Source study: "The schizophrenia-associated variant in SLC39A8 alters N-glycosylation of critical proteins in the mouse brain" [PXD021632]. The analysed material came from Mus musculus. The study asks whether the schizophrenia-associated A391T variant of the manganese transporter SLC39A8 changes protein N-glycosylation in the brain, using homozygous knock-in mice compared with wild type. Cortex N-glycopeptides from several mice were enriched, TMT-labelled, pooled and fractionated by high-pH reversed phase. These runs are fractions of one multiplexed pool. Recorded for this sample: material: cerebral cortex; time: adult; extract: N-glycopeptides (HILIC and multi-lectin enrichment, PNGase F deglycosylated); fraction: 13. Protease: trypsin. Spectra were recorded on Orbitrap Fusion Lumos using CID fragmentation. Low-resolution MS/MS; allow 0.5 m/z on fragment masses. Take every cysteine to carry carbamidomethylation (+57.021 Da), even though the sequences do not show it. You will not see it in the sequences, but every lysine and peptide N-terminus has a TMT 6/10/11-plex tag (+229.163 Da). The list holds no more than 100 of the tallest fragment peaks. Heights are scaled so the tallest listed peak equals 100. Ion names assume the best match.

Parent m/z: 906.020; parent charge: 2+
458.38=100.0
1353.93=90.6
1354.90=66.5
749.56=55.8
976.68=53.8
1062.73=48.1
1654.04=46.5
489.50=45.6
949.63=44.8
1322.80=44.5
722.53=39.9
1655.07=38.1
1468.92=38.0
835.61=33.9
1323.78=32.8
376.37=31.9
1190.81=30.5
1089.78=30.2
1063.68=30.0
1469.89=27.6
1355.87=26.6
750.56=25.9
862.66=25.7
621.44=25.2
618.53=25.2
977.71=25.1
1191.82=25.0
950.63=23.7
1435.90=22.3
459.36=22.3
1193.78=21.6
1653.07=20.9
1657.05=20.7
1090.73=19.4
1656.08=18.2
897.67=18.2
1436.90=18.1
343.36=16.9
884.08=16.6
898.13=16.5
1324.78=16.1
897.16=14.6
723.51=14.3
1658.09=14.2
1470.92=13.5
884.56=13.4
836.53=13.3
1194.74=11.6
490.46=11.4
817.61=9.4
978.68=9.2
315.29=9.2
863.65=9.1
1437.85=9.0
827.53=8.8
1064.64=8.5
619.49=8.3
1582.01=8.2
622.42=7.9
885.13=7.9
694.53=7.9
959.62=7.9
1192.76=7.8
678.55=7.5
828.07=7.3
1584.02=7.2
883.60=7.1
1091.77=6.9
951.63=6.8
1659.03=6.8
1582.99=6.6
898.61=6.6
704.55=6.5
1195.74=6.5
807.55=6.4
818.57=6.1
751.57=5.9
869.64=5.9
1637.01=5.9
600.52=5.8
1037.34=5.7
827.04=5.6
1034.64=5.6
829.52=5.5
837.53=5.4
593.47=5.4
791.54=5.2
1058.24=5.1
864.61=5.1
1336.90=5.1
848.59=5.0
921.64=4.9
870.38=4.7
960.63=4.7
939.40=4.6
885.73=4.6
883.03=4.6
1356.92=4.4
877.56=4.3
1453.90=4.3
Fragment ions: 376.37 is y1; 489.50 is y2; 618.53 is y3; 749.56 is y4; 862.66 is y5; 976.68 is y6; 1089.78 is y7; 1190.81 is y8; 1353.93 is y9; 1468.92 is y10; 343.36 is b1; 458.38 is b2; 621.44 is b3; 722.53 is b4; 835.61 is b5; 949.63 is b6; 1062.73 is b7; 1193.78 is b8; 1322.80 is b9; 1435.90 is b10; 600.52 is y3-H2O; 959.62 is y6-NH3; 1336.90 is y9-NH3; 704.55 is b4-H2O; 817.61 is b5-H2O; 315.29 is a1; 593.47 is a3; 694.53 is a4; 807.55 is a5; 921.64 is a6; 1034.64 is a7; 897.16 is p-H2O²⁺; 459.36 is b2 13C; 490.46 is y2 13C; 619.49 is y3 13C; 622.42 is b3 13C; 723.51 is b4 13C; 750.56 is y4 13C; 836.53 is b5 13C; 863.65 is y5 13C; 950.63 is b6 13C; 960.63 is y6-NH3 13C; 977.71 is y6 13C; 1063.68 is b7 13C; 1090.73 is y7 13C; 1191.82 is y8 13C; 1194.74 is b8 13C; 1323.78 is b9 13C; 1354.90 is y9 13C; 1436.90 is b10 13C; 1469.89 is y10 13C
Rank 1: IN[Deamidated]YTINIMELK
Estimated probability: 0.99
Molecular formula: C77[13C]8H141N15[15N]2O23S; Monoisotopic mass: 1810.0316 Da; Intensity explained: 72%; Cleavages seen: 10 of 10; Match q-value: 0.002; From protein: Glutamate receptor 2 (Gria2, P23819); Residues: 369-379; Observed mass: 1810.025 Da; Order taken from the database: none